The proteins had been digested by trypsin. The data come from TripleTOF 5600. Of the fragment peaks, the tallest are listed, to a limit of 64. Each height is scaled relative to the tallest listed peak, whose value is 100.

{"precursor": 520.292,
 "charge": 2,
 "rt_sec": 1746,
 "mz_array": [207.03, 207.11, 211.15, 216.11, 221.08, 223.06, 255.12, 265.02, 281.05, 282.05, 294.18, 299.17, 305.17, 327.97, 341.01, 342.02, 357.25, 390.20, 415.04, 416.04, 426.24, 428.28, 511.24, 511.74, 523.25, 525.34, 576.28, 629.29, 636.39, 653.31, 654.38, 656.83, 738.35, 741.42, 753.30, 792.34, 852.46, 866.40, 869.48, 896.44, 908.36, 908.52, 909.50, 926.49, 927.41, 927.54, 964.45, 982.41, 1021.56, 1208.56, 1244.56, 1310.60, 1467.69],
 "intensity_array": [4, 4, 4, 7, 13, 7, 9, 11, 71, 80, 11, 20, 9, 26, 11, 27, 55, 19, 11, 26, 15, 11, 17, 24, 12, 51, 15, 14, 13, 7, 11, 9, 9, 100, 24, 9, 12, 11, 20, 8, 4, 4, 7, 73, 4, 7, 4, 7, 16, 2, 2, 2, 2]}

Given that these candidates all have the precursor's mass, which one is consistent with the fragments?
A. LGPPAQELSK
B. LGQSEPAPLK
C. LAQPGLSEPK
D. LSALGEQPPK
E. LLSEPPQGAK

B

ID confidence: 99%
Fragment matches:
ion	m/z
y3	357.25
y4	428.28
y5	525.34
y6	654.38
y7	741.42
y8	869.48
y9	926.49
b3	299.17
y8-NH3	852.46
y8-H2O 2+	426.24